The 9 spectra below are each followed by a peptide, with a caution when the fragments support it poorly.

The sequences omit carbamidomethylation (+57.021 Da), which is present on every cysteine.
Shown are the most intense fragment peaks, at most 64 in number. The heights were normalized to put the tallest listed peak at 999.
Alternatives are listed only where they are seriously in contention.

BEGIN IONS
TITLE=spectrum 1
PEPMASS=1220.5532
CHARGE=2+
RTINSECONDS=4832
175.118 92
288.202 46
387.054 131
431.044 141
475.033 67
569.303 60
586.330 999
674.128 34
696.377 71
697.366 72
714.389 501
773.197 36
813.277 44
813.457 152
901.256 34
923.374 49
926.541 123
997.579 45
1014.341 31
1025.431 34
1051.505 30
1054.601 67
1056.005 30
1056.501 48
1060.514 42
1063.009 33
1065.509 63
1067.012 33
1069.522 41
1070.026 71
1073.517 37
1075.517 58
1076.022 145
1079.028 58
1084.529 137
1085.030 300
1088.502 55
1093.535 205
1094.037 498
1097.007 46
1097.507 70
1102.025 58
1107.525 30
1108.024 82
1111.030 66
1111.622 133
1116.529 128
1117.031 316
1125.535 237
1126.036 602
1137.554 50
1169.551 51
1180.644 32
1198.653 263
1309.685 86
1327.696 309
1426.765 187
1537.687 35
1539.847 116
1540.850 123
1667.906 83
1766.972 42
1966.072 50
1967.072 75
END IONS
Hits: none found

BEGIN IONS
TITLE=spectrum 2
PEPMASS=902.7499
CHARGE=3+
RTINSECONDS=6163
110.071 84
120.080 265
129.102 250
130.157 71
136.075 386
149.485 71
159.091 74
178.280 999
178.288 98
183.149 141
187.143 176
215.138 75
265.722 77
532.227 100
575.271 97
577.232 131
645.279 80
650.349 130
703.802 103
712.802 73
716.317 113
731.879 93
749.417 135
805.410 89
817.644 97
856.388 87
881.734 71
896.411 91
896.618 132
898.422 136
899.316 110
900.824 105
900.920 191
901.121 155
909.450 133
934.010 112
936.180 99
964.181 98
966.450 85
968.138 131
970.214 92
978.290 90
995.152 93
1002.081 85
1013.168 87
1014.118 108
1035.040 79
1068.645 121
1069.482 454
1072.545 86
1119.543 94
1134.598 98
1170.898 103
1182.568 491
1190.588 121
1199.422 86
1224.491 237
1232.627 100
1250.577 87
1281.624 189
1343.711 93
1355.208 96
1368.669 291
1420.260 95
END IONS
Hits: no peptide assigned

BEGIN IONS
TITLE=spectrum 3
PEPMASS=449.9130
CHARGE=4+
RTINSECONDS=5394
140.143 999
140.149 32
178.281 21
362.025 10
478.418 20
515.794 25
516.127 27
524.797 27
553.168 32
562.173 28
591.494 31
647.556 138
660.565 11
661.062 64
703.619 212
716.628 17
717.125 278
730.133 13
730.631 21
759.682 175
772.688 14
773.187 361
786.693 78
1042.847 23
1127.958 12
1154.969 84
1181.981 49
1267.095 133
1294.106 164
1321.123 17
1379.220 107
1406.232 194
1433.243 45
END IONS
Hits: unidentified

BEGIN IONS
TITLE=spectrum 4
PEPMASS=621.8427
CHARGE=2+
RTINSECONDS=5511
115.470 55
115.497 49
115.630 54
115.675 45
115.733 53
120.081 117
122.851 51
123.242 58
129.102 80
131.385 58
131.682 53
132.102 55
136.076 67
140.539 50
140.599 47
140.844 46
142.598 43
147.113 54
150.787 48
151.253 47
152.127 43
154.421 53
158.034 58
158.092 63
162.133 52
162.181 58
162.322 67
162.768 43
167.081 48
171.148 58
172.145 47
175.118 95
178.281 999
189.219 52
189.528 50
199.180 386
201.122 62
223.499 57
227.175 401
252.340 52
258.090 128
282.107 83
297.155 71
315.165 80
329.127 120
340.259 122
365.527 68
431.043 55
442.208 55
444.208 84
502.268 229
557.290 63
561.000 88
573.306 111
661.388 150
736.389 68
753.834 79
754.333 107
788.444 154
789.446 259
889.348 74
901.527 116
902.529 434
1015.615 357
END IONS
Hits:
- INSIEIAPCLL, probability 0.80
Annotated peaks: y1 (132.10); y2-H2O (227.18); b3-H2O (297.16); b3 (315.17); y4 (502.27); b5 (557.29); y5 (573.31)

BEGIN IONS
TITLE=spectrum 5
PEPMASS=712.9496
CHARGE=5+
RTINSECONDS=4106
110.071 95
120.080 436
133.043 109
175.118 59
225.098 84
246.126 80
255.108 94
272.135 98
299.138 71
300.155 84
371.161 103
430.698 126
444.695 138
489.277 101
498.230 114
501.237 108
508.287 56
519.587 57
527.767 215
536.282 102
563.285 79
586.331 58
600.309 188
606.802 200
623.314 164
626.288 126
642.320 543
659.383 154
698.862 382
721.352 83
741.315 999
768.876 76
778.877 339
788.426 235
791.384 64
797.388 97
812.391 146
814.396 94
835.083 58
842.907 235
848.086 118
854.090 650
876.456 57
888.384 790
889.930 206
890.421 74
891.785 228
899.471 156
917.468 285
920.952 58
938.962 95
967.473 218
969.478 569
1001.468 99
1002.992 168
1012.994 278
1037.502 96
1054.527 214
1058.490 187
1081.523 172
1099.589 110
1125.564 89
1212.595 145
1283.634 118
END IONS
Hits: unknown

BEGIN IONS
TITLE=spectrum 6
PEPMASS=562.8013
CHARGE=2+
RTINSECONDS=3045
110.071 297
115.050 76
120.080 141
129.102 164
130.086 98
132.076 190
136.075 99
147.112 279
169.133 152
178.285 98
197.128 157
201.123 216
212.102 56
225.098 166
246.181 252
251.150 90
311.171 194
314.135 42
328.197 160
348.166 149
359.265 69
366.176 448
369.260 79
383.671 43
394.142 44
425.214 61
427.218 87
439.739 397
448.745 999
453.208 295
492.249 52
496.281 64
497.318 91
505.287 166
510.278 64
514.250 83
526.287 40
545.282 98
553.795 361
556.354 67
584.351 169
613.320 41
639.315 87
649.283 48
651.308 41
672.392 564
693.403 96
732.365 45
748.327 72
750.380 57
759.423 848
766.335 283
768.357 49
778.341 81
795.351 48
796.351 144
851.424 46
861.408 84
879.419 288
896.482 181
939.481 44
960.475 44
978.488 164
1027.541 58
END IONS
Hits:
- LHSEPSLDVK, probability 0.35
- LHSEPSDLVK, probability 0.15
The peaks leave doubt about the order of one residue pair.
Annotated peaks (best match): imm H (110.07); y1-H2O (129.10); y1-NH3 (130.09); y1 (147.11); y2 (246.18); b2 (251.15); parent-H2O^2 (553.80); b6 (651.31); a8 (851.42); b8-H2O (861.41); b8 (879.42); b9-H2O (960.48); b9 (978.49)

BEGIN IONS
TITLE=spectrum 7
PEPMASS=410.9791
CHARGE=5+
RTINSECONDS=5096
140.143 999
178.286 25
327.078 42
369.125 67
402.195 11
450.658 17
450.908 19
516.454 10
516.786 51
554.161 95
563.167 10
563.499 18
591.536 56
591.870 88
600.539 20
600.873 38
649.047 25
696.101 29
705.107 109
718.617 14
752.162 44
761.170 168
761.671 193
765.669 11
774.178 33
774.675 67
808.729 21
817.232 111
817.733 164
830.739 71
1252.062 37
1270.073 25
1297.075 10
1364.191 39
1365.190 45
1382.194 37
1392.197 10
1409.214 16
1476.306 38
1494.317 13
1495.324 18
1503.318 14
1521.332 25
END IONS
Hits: no confident match

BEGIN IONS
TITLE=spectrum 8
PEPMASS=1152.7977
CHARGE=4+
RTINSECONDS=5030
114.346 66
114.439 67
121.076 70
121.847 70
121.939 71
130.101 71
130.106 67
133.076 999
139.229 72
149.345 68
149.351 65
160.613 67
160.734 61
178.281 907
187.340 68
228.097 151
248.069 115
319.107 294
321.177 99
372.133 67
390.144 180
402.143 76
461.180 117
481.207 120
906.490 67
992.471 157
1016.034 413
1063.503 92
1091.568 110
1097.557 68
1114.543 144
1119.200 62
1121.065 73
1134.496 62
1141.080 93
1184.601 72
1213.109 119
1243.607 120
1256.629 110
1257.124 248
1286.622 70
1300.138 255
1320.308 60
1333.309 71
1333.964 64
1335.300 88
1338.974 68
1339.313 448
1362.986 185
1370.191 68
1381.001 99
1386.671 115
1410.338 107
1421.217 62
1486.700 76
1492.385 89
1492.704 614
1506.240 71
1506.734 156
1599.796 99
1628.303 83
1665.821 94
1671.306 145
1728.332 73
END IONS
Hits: unidentified

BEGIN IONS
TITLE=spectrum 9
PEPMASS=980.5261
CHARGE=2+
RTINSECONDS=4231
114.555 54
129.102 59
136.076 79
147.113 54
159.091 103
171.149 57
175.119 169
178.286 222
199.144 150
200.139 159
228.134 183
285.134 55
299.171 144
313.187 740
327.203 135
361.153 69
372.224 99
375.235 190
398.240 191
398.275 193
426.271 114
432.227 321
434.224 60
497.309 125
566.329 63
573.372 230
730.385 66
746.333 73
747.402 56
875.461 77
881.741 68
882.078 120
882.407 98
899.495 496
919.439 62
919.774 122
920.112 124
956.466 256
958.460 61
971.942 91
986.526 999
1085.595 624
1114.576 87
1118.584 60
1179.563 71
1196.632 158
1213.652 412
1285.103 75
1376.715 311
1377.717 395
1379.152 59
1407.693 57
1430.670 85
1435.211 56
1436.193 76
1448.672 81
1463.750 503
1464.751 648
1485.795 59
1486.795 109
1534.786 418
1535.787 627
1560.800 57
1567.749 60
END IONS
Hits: unassigned

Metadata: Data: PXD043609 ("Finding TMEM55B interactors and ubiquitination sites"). The sample comes from Homo sapiens. The study asks how the lysosomal protein TMEM55B coordinates cellular responses to oxidative stress. GFP-tagged TMEM55B (wild type or the PPXY-motif mutant P66A) was immunoprecipitated from U2OS cells treated with or without sodium arsenite, and the interactors and ubiquitination sites of TMEM55B were identified by mass spectrometry. The digesting enzyme was trypsin. Instrument used: Orbitrap Fusion Lumos. Fragmentation used: HCD.